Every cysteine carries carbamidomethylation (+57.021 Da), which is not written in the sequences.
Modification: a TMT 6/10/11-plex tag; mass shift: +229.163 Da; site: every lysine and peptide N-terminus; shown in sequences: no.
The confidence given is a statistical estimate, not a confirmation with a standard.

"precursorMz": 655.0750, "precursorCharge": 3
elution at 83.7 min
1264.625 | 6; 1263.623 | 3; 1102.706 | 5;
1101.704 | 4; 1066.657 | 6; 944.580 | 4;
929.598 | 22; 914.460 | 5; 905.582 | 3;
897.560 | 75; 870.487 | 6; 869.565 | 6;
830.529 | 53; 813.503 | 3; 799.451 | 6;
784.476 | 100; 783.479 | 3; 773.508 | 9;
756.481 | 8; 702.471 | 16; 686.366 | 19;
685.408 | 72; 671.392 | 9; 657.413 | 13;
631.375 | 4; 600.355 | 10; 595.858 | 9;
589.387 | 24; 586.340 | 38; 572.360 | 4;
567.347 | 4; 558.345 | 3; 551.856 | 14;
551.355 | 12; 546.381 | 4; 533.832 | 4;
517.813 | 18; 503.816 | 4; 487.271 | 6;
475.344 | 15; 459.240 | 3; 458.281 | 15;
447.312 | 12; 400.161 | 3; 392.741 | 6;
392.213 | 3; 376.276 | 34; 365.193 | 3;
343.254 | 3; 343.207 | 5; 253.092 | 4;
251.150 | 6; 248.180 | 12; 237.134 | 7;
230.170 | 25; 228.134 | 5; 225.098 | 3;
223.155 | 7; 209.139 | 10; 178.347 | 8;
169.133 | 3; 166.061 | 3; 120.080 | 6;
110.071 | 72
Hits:
- LDQVVIHVGALNVK 99%
Elemental formula: C84[13C]8H157N21[15N]2O23
Matched intensity: 78%
Residues the ladder does not order: none
Annotated peaks:
1264.625 | 6 [n/a]; 1263.623 | 3 [n/a]; 1102.706 | 5 [n/a];
1101.704 | 4 [n/a]; 1066.657 | 6 [y8]; 944.580 | 4 [n/a];
929.598 | 22 [y7]; 914.460 | 5 [n/a]; 905.582 | 3 [n/a];
897.560 | 75 [b6]; 870.487 | 6 [n/a]; 869.565 | 6 [a6];
830.529 | 53 [y6]; 813.503 | 3 [y6-NH3]; 799.451 | 6 [n/a];
784.476 | 100 [b5]; 783.479 | 3 [n/a]; 773.508 | 9 [y5];
756.481 | 8 [y5-NH3]; 702.471 | 16 [y4]; 686.366 | 19 [n/a];
685.408 | 72 [b4]; 671.392 | 9 [n/a]; 657.413 | 13 [a4];
631.375 | 4 [b10²⁺]; 600.355 | 10 [n/a]; 595.858 | 9 [b9²⁺];
589.387 | 24 [y3]; 586.340 | 38 [b3]; 572.360 | 4 [y3-NH3];
567.347 | 4 [b8²⁺]; 558.345 | 3 [a3]; 551.856 | 14 [n/a];
551.355 | 12 [n/a]; 546.381 | 4 [n/a]; 533.832 | 4 [y8²⁺];
517.813 | 18 [b7²⁺]; 503.816 | 4 [n/a]; 487.271 | 6 [n/a];
475.344 | 15 [y2]; 459.240 | 3 [n/a]; 458.281 | 15 [b2];
447.312 | 12 [n/a]; 400.161 | 3 [n/a]; 392.741 | 6 [n/a];
392.213 | 3 [n/a]; 376.276 | 34 [y1]; 365.193 | 3 [int. HVGA];
343.254 | 3 [b1]; 343.207 | 5 [n/a]; 253.092 | 4 [n/a];
251.150 | 6 [int. IH]; 248.180 | 12 [n/a]; 237.134 | 7 [int. HV];
230.170 | 25 [tag ion]; 228.134 | 5 [int. QV]; 225.098 | 3 [n/a];
223.155 | 7 [int. IH-CO]; 209.139 | 10 [int. HV-CO]; 178.347 | 8 [n/a];
169.133 | 3 [n/a]; 166.061 | 3 [n/a]; 120.080 | 6 [n/a];
110.071 | 72 [H immonium]

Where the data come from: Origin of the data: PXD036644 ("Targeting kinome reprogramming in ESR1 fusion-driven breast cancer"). The study's record names Homo sapiens and Mus musculus. Conditions of this sample: material: patient-derived xenograft tumor; clinical group: ER-positive breast cancer; fraction: 05. The digesting enzyme was trypsin. MS instrument: LTQ Orbitrap | fragmentation: HCD.